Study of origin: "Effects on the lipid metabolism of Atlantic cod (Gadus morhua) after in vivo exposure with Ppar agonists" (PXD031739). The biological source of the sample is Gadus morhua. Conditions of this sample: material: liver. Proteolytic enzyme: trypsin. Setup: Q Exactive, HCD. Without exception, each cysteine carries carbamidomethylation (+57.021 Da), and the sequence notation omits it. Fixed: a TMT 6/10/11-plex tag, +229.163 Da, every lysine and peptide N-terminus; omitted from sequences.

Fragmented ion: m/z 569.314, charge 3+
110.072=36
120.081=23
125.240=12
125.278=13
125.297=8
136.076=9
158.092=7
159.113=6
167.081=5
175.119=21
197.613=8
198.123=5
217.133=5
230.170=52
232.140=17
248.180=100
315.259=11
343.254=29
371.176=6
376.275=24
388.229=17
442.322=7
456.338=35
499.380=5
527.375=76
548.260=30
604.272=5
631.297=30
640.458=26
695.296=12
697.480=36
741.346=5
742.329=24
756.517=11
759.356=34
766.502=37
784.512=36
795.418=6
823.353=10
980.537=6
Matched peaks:
158.092 → y1-NH3
175.119 → y1
230.170 → whole tag
232.140 → y2
315.259 → a1
343.254 → b1
388.229 → y4
456.338 → b2
499.380 → a3
527.375 → b3
548.260 → y5
631.297 → y6-CH4SO
640.458 → b4
695.296 → y6
697.480 → b5
756.517 → a6
759.356 → y7-CH4SO
766.502 → b6-H2O
784.512 → b6
823.353 → y7
Likeliest peptide: LLALGSVQM(ox)CGVGR
Match probability: 99%
Next best: nothing close
PTMs: oxidation on M9; Chemical formula: C69[13C]4H129N20[15N]O21S2; Theoretical neutral mass: 1704.9218 Da; Explained intensity: 63%; Bonds covered: 12 of 13; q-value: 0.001; Organism: Gadus morhua; Neutral mass: 1704.920 Da; Order not shown by the fragments: G11-V12